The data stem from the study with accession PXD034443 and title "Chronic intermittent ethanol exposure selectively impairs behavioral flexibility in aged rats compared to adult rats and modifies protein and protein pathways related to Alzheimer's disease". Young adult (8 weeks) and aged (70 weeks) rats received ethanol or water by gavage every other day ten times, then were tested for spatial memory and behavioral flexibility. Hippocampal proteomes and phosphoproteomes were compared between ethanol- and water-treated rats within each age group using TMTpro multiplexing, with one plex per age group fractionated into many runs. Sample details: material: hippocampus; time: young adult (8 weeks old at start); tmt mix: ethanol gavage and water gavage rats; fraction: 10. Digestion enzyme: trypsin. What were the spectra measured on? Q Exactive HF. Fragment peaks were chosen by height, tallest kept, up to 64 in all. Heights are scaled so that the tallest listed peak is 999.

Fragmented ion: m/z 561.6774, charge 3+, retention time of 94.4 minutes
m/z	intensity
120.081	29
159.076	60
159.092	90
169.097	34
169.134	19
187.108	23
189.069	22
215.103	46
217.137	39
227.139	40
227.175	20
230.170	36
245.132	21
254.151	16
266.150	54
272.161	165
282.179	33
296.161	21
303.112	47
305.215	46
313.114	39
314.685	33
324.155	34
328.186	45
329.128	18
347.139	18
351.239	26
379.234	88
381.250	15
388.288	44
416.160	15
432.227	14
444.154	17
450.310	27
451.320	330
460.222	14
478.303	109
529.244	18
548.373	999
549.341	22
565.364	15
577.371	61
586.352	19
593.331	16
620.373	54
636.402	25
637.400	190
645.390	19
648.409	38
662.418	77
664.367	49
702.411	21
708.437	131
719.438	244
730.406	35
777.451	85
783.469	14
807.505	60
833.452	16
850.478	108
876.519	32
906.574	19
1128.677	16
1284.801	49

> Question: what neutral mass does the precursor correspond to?
1682.010 Da, where the mass equals 3 times (m/z − 1.00728).

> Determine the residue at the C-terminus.
That is lysine (K).

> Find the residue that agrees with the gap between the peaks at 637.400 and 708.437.
The peaks are 71.037 apart, matching alanine (A) with residue mass 71.037.

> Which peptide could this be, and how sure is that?
VDLAPPALVVAWK(tmtpro)
Certainty: 0.99

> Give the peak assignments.
451.320 -> y1; 637.400 -> y2; 708.437 -> y3; 478.303 -> PPALV internal; 159.092 -> imm(W); 379.234 -> LAPP internal; 777.451 -> b8; 577.371 -> PPALVV internal; 807.505 -> y4; 266.150 -> APP internal; 620.373 -> y2-NH3; 664.367 -> b7; 1284.801 -> y9; 215.103 -> b2; 305.215 -> whole tag; 328.186 -> b3; 282.179 -> LAP internal; 876.519 -> b9; 187.108 -> a2; 906.574 -> y5; 593.331 -> b6; 381.250 -> PALV internal; 783.469 -> y12-H2O²⁺

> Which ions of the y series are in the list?
y1, y2, y3, y4, y5 and y9.

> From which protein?
Guanine nucleotide-binding protein-like 1 (Gnl1, Q6MG06), residues 227 to 239.

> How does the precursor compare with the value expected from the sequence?
+0.7 ppm, based on a calculated m/z of 561.6770.